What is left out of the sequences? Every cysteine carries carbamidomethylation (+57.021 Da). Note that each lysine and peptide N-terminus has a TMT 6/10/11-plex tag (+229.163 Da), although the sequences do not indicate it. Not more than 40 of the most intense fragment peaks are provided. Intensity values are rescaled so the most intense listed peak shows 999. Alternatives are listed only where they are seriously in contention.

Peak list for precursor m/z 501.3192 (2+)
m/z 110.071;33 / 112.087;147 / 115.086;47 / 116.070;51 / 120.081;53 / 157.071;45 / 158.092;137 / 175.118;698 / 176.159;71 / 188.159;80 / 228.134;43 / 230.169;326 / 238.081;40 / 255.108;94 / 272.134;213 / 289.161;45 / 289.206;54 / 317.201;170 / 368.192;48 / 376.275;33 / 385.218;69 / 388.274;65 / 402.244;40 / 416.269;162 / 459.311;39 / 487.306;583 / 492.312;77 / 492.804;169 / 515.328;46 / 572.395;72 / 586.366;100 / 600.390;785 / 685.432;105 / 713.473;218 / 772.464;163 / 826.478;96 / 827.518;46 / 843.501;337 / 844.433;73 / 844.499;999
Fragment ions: [(600.390, "b(4)"), (175.118, "y(1)"), (487.306, "b(3)"), (230.169, "tag ion"), (713.473, "b(5)"), (272.134, "y(2)-NH3"), (317.201, "b(1)"), (492.804, "parent-NH3++"), (416.269, "b(2)"), (112.087, "Imm-R-NH3"), (158.092, "y(1)-NH3"), (685.432, "y(6)"), (586.366, "y(5)"), (492.312, "parent-H2O++"), (572.395, "a(4)"), (385.218, "y(3)-NH3"), (388.274, "a(2)"), (289.206, "a(1)"), (827.518, "b(6)"), (515.328, "y(4)"), (289.161, "y(2)"), (228.134, "internal LN"), (402.244, "y(3)"), (459.311, "a(3)")]
Likeliest peptide: SVALLNR (confidence 99%)
Modified residues: only the fixed ones; Calculated mass: 1000.6232 Da; Error: +0.6 ppm; Share of listed intensity explained: 66%; Bond coverage: 6 of 6; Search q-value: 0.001; Taxon: Nematostella vectensis

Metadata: The biological source of the sample is Nematostella vectensis. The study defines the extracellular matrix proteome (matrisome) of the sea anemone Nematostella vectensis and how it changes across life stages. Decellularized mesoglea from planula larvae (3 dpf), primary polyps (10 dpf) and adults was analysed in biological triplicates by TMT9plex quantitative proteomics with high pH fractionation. The sample: material: decellularized mesoglea (extracellular matrix). The sample was digested using trypsin. These spectra were measured on Q Exactive.